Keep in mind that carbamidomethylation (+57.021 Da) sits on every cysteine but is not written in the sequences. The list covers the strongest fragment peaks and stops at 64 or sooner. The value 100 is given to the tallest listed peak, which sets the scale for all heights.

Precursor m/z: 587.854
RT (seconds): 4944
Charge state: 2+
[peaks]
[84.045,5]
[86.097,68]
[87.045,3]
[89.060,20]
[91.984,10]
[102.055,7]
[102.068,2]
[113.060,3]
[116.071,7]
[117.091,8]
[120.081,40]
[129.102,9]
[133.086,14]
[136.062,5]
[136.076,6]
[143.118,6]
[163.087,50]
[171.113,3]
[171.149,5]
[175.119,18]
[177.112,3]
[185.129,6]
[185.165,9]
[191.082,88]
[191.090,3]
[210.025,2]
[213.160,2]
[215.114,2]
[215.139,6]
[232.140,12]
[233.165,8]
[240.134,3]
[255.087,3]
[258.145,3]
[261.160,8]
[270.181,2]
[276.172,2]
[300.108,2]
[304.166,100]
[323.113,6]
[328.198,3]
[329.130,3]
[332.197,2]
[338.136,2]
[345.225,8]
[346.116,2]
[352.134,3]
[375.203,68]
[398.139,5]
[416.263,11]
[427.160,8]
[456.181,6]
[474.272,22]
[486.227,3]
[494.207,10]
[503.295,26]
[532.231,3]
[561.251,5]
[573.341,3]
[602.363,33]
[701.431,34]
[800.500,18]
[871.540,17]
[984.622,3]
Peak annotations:
304.166  b2
191.082  b1
86.097  imm(L/I)
375.203  b3
163.087  a1
120.081  imm(F)
701.431  y7
602.363  y6
503.295  y5
474.272  b4
175.119  y1
800.500  y8
871.540  y9
232.140  y2
416.263  y4
345.225  y3
185.129  int. LA
143.118  int. AV-CO
328.198  y3-NH3
258.145  int. VSA
984.622  y10
171.113  int. AV
573.341  b5
240.134  int. VSA-H2O
276.172  a2
215.114  y2-NH3
270.181  int. AVV
Candidate sequences:
* (+43.01)-FLAVVVSALGR (confidence 0.90)
Modifications: carbamylation on the N-terminus
Backbone bonds with an ion: 10 of 10
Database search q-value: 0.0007
Neutral mass: 1173.693 Da
Residues whose order the peaks leave open: none

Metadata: Proteolysis was carried out with trypsin. Precursors were fragmented using HCD; instrument: Q Exactive.